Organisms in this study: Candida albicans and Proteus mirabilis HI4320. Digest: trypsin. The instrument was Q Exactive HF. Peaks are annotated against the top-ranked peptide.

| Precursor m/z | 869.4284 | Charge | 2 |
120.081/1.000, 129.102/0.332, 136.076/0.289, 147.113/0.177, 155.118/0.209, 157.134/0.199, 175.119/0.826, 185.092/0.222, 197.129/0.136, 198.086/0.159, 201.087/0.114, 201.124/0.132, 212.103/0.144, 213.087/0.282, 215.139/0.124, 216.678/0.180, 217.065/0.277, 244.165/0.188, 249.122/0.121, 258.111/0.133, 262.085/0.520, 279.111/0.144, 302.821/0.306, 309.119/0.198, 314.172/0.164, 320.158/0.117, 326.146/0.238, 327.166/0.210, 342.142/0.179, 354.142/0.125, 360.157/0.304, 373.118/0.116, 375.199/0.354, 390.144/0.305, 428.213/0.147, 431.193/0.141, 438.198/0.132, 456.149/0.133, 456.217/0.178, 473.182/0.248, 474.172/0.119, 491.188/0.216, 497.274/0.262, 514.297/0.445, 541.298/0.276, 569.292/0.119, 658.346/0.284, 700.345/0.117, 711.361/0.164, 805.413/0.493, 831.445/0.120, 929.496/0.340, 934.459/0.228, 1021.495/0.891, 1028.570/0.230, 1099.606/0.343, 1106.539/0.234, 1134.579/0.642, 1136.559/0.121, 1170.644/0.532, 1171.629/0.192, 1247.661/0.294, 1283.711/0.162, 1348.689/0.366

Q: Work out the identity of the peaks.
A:
175.119: y1
514.297: y4
658.346: y6
805.413: y7
934.459: y8
1021.495: y9
1134.579: y10
1247.661: y11
1348.689: y12
262.085: b2
390.144: b3
491.188: b4
497.274: y4-NH3
198.086: b2-CH4SO
326.146: b3-CH4SO
373.118: b3-NH3
473.182: b4-H2O
474.172: b4-NH3
700.345: b6-NH3
185.092: int(SP)
197.129: int(TL-H2O)
201.124: int(LS)
215.139: int(TL)
120.081: immonium F

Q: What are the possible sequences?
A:
* M(+15.99)NQTLLSEFGSPLER	99%

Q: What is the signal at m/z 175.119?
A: Assignment for m/z 175.119: y1, i.e. the last residue (R), charge 1+.

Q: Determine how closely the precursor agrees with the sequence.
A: The computed m/z is 869.4274; the error is therefore +1.1 ppm.

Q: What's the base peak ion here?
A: m/z 120.081 is labelled immonium F, which refers to the immonium ion of phenylalanine.

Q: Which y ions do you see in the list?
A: y1, y4, y6, y7, y8, y9, y10, y11 and y12.